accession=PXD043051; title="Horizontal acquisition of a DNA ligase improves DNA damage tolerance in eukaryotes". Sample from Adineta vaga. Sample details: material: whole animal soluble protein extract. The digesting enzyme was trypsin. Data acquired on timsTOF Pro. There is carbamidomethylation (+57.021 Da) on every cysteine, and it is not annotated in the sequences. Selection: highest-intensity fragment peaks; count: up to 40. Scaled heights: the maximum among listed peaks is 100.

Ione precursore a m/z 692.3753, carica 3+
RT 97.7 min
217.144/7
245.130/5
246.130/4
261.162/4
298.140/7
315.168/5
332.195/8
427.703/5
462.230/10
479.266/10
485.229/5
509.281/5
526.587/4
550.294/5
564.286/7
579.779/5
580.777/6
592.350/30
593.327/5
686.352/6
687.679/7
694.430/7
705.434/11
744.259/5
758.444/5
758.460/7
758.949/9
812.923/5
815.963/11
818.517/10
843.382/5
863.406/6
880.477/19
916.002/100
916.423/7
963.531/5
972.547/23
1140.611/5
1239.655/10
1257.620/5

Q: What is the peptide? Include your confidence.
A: MLAEDELREAVLLIFANK, confident, 99%

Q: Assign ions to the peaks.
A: y16++ (916.002); y5 (592.350); y17++ (972.547); y15++ (880.477); y14++ (815.963); y6 (705.434); y4 (479.266); y4-NH3 (462.230); y7 (818.517); y13++ isotope (758.949); y3 (332.195); b11 (1257.620); b10++ (579.779); y13++ (758.444); y3-NH3 (315.168); y17-H2O++ (963.531); b2 (245.130); int IF (261.162)

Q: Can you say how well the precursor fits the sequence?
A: The error is -4.4 ppm relative to the theoretical m/z of 692.3784.

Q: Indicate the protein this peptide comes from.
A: Uncharacterized protein (EDS130_LOCUS7739, A0A815DUH3, Adineta ricciae), residues 93 to 110 (shared; other genes: 5).

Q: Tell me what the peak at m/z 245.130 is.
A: At m/z 245.130: b2, corresponding to the first 2 residues (ML), charge 1+.